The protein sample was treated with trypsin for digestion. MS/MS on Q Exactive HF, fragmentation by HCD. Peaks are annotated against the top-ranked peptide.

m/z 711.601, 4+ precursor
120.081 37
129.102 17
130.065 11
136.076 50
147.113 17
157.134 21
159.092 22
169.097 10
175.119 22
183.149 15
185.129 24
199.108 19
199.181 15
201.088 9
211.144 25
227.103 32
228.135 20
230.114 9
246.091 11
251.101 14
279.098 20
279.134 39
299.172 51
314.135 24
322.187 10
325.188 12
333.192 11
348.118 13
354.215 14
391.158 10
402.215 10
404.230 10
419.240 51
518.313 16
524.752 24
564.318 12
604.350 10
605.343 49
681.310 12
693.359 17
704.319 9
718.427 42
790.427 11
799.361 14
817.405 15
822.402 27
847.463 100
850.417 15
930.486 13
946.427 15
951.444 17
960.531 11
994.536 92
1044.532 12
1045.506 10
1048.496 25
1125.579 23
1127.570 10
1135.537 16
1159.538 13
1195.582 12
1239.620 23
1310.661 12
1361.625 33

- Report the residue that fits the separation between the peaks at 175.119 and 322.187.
  The residue mass of phenylalanine (F) is 147.068, which matches the gap of 147.068.

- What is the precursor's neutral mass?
  Taking the proton mass 1.00728 off the m/z and then multiplying by 4 gives 2842.375 Da.

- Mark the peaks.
  120.081 is imm F, 1361.625 is y11, 822.402 is y6, 1048.496 is y8, 524.752 is y8(2+), 314.135 is int PES, 175.119 is y1, 693.359 is y5, 951.444 is y7, 1135.537 is y9, 946.427 is b9, 799.361 is b8, 354.215 is int KGPA, 1159.538 is b11, 681.310 is y11(2+), 325.188 is int NPL, 564.318 is y4, 322.187 is y2, 1045.506 is b10

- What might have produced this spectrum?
  DSENKGPAFVNPLIPESPEEEELFR
Conf.: almost certain

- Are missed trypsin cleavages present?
  1 skipped, after K5.

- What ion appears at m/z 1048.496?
  The peak at m/z 1048.496 belongs to y8, i.e. the last 8 residues (PEEEELFR), charge 1+.

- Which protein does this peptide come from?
  Acyl-coenzyme A thioesterase 9, mitochondrial (ACOT9, Q9Y305), residues 207 to 231.